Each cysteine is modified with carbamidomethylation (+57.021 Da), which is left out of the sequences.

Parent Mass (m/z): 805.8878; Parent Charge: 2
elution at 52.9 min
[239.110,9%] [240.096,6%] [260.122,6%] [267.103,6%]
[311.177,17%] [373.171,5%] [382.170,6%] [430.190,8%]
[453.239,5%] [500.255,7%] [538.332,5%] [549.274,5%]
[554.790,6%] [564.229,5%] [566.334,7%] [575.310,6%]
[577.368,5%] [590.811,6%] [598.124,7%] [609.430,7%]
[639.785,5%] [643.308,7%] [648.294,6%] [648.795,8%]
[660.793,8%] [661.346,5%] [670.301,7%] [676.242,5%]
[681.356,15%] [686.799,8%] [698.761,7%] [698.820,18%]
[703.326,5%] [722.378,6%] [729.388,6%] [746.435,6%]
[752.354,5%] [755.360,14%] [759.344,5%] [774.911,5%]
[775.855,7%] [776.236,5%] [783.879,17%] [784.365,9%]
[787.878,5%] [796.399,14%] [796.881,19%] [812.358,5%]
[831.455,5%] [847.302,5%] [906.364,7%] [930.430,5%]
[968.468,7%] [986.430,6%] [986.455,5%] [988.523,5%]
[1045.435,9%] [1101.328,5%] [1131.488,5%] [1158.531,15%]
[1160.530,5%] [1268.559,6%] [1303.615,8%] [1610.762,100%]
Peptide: TLTHLDGTEFADYK, 99%
Modifications: none | Calculated monoisotopic mass: 1609.7624 Da | Explained intensity: 44% | Precursor neutral mass: 1609.761 Da | Residues whose order the peaks leave open: G7-E9, F10-K14
Matched peaks: 453.239 = b4 | 538.332 = a5 | 549.274 = b10-H2O(2+) | 566.334 = b5 | 639.785 = y11-NH3(2+) | 643.308 = y5 | 648.294 = y11(2+) | 648.795 = y11(2+)+i | 681.356 = b6 | 698.820 = y12(2+) | 755.360 = y13(2+) | 796.881 = precursor-H2O(2+) | 930.430 = y8 | 968.468 = b9 | 1045.435 = y9 | 1158.531 = y10 | 1610.762 = precursor

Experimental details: Proteolysis was carried out with trypsin. Instrument of acquisition: timsTOF Pro.